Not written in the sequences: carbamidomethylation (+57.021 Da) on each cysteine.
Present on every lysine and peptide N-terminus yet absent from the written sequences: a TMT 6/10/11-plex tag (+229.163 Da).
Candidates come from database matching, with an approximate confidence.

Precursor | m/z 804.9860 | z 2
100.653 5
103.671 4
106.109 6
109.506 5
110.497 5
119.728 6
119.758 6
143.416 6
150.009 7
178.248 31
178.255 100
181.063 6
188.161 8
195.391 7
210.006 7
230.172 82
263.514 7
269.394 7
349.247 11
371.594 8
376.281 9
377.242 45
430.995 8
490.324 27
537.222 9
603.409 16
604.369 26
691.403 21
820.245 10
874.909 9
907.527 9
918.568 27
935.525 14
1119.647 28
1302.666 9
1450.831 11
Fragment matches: 376.281 (y1); 603.409 (y3); 918.568 (y6); 377.242 (b1); 490.324 (b2); 604.369 (b3); 691.403 (b4); 935.525 (b6); 1119.647 (b8); 349.247 (a1); 907.527 (a6); 230.172 (intact tag)
Best candidate: FLNSPFAINK
Reliability: almost certain
PTMs: only the fixed ones; Calculated monoisotopic mass: 1607.9441 Da; Mass error: +8.3 ppm; Bond coverage: 8 of 9; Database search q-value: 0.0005; Protein's organism: Desulfitobacterium hafniense; Measured neutral mass: 1607.957 Da; Order not shown by the fragments: P5-F6

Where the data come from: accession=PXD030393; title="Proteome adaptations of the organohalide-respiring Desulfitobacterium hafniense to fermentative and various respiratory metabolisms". Source species: Desulfitobacterium hafniense DCB-2. Digestion: trypsin. The peptide ions were fragmented by HCD; the mass spectrometer was Orbitrap Fusion Lumos.